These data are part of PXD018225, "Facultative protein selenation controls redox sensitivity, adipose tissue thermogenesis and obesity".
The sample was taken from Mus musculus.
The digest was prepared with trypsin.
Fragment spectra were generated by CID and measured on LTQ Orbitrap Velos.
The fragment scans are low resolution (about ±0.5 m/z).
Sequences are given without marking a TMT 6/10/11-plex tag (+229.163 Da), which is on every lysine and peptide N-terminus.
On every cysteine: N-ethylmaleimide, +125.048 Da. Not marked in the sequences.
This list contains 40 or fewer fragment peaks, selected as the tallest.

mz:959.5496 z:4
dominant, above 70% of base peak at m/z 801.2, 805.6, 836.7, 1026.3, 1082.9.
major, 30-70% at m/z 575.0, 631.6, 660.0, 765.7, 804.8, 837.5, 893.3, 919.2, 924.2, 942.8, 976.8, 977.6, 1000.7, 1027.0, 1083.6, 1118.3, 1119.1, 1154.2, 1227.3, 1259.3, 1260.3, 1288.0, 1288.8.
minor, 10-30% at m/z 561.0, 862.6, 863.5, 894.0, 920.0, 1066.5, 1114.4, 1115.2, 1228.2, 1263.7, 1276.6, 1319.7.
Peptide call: KTPESFLGPNAALVDLDSLVSRPGPTPPGSK 0.99
Modifications: only the fixed ones
Mass error: +5.0 ppm
Explained intensity: 58%
From protein: Epsin-1 (Epn1, Q80VP1)
Location: 468-498
Residues the ladder does not order: T2-F6, P9-N10, S18-V20, S21-R22, P23-K31
Explained peaks: b6 2+ (575.0) | b7 2+ (631.6) | b8 2+ (660.0) | b10 2+ (765.7) | b11 2+ (801.2) | b12 2+ (836.7) | y15 2+ (862.6) | b13 2+ (893.3) | y16 2+ (919.2) | b14 2+ (942.8) | y17 2+ (976.8) | y18 2+ (1026.3) | y9 (1066.5) | y19 2+ (1082.9) | y30 3+ (1083.6) | b17 2+ (1114.4) | y20 2+ (1118.3) | y23 2+ (1259.3) | b20 2+ (1263.7) | y24 2+ (1288.0)